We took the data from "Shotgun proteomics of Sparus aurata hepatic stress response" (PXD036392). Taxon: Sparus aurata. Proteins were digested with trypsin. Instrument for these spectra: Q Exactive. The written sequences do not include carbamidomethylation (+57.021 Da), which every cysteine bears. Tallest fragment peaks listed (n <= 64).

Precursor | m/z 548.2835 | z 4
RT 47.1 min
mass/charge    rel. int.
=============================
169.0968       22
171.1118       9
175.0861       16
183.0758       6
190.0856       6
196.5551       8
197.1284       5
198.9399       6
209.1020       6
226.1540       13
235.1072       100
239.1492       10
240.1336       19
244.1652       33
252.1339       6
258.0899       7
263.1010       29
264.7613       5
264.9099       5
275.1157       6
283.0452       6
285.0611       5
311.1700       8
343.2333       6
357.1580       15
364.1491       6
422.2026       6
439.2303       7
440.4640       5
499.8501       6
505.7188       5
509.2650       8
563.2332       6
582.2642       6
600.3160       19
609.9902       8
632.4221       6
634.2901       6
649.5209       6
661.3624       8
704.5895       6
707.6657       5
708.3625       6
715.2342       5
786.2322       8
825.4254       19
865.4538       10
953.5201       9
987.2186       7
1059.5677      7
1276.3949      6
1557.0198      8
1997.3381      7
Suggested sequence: DFTPAAAQVAHQKPQPCVPK, 0.90
Mods: only the fixed ones; Elemental formula: C97H152N28O28S; Monoisotopic mass: 2189.1052 Da; Precursor mass error: -0.1 ppm; Intensity explained: 63%; Bonds covered: 9 of 19; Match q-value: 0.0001; From protein: Death-associated protein (DAP, A0A671VVP4); Species: Sparus aurata; Residues the ladder does not order: D1-F2, A5-Q12, P14-Q15, P19-K20
Fragment annotation: 169.0968: int PA, 171.1118: int VA, 197.1284: int VP, 209.1020: int AH, 226.1540: y2-18, 235.1072: a2, 240.1336: int PAA, 244.1652: y2, 252.1339: y4^2+, 258.0899: int PC, 263.1010: b2, 311.1700: int PAAA, 343.2333: y3, 357.1580: int PCV, 364.1491: b3, 439.2303: int PAAAQ, 582.2642: int PQPCV, 600.3160: y5, 825.4254: y7, 865.4538: y16^2+, 953.5201: y8